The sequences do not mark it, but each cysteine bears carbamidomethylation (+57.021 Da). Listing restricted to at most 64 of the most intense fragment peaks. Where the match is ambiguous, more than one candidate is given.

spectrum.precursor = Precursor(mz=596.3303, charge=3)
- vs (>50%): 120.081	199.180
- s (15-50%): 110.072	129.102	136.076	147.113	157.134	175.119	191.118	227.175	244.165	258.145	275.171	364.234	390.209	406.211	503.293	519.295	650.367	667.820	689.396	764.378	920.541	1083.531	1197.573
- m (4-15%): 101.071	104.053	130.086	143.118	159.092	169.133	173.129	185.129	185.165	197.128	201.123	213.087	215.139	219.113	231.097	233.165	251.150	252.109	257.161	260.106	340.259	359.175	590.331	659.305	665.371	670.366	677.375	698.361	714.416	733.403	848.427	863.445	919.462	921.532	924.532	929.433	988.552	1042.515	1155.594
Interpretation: IILIHNGYVNMIMQK
Match probability: 0.99
Next best: nothing close
Modifications: none
Theoretical neutral mass: 1785.9634 Da
Cleavages seen: 11 of 14
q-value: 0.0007
Observed mass: 1785.969 Da
Peak assignments: 147.113 y1 | 275.171 y2 | 406.211 y3 | 519.295 y4 | 764.378 y6 | 863.445 y7 | 1083.531 y9 | 1197.573 y10 | 667.820 y11^2 | 227.175 b2 | 340.259 b3 | 924.532 b8 | 129.102 y1-H2O | 130.086 y1-NH3 | 257.161 y2-H2O | 258.145 y2-NH3 | 659.305 y11-NH3^2 | 503.293 b9-H2O^2 | 199.180 a2 | 251.150 int(IH) | 252.109 int(HN) | 260.106 int(MQ) | 359.175 int(NMI) | 364.234 int(LIH) | 101.071 imm. Q | 104.053 imm. M | 110.072 imm. H | 136.076 imm. Y

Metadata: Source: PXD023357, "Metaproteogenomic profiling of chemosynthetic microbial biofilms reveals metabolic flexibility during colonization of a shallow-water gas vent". Sample details: organism: microbial mat metagenome (Epsilon- and Gammaproteobacteria); material: filamentous microbial biofilm; setting: shallow-water marine gas vent, about 3 m depth; extract: total protein, Laemmli buffer and urea, in-gel trypsin digest; method: label-free nanoLC-MS/MS, C18, Q Exactive HF, data-dependent acquisition. Digestion protease: trypsin.